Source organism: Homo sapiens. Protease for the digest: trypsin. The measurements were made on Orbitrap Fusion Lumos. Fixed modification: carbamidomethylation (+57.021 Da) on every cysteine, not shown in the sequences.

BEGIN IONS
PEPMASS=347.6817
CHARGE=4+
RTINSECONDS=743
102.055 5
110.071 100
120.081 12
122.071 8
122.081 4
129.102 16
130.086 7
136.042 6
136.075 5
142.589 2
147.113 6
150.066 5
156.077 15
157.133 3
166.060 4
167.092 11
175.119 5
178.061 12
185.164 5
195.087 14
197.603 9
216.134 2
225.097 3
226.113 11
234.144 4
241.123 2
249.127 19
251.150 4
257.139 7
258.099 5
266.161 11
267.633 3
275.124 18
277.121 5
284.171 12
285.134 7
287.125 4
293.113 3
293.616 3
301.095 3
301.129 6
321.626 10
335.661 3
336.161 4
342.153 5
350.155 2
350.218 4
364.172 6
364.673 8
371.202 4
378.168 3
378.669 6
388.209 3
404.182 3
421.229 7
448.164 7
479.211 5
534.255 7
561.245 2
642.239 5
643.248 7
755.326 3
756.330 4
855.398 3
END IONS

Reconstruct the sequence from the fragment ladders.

A neutral mass of 1386.698 Da follows from the precursor at m/z 347.6817 with charge 4+.

y series from the C-terminal end, starting value H2O + H+ (19.018):
y1 147.113: +128.095 = K
y2 284.171: +137.058 = H
y3 421.229: +137.058 = H
What is left from the last y ion to MH+: 966.48 = unidentified residues

We read the b series from the N-terminus, starting from a proton (1.007):
b2 195.087: +194.080 = a gap, perhaps G + H
b3 342.153: +147.066 = F
b4 479.211: +137.058 = H
b5 642.239: +163.028 = M(+31.99)
b6 755.326: +113.087 = L/I

Given the precursor mass, the b ion at 755.326 and the y ion at 421.229 break bonds that are 212.16 apart: a gap, perhaps L/I + V

Reading, N- to C-terminus: (194.080 Da)FHM[+31.9898]L(212.16 Da)HHK (unresolved stretches are given as masses). Each L may be isoleucine.

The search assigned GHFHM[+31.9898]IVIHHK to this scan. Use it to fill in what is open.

- GH: calculated 194.080, observed 194.080
- VI: calculated 212.152, observed 212.16
The peptide's calculated mass is 1386.698 Da.

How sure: 90%
Identified fragments: immonium H 110.071 | immonium F 120.081 | y1-H2O 129.102 | y1-NH3 130.086 | y2^2 142.589 | y1 147.113 | a2 167.092 | b2 195.087 | M[+31.9898]I-CO internal 249.127 | IH internal 251.150 | HF-CO internal 257.139 | y2-H2O 266.161 | HH internal 275.124 | M[+31.9898]I internal 277.121 | y2 284.171 | HF internal 285.134 | HM[+31.9898] internal 301.095 | b5^2 321.626 | b3 342.153 | VIH internal 350.218 | b6^2 378.168 | IHH internal 388.209 | y3 421.229 | FHM[+31.9898] internal 448.164 | b4 479.211 | FHM[+31.9898]I internal 561.245 | b5 642.239 | b6 755.326